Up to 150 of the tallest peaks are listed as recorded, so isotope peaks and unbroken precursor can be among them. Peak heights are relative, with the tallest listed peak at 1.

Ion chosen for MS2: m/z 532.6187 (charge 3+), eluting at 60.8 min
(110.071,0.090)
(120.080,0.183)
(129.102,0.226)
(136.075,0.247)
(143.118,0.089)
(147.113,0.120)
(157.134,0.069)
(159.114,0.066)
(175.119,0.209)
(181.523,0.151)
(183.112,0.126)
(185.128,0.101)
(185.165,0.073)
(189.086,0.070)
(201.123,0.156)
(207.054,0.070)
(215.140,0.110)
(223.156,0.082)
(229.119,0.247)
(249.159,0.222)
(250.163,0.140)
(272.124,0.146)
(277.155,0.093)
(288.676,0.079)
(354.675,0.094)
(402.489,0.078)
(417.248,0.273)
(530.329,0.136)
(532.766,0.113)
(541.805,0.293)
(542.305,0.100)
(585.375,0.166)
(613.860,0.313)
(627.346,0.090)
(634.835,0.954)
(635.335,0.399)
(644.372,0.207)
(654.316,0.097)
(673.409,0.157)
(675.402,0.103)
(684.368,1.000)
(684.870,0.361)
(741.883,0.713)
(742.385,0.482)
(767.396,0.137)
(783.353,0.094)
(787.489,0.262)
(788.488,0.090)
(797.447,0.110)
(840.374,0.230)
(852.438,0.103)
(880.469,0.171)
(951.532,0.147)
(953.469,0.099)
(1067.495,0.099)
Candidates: {"LDVGEERPDLSPLR": 0.99}
Modified residues: none
Formula: C68H114N20O24
Precursor error: +1.7 ppm
Bond coverage: 7 of 13
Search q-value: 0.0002
Source protein: Pre-mRNA-splicing factor CWC26, related protein (TGME49_264130, S8F8H1)
Taxon: Toxoplasma gondii
Observed mass: 1594.834 Da
Identified fragments: y1 (175.119), y5 (585.375), y7 (797.447), y9(2+) (541.805), y11(2+) (634.835), y12(2+) (684.368), y13(2+) (741.883), b2 (229.119), a2 (201.123), internal DVG (272.124), y9(2+)+i (542.305), y11(2+)+i (635.335), y12(2+)+i (684.870), y13(2+)+i (742.385)
Further peaks fit a co-eluting peptide: LSHVC(cam)GADLNILER [z=3] - y3 (417.248), y4 (530.329), y5 (644.372), b8 (840.374), b10 (1067.495)

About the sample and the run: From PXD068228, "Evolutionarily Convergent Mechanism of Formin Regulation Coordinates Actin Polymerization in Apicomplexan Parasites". Sample from Toxoplasma gondii ME49. The sample: strain: ME49; extract: in-gel tryptic digest. Protease used: trypsin. MS/MS acquired on Orbitrap Eclipse.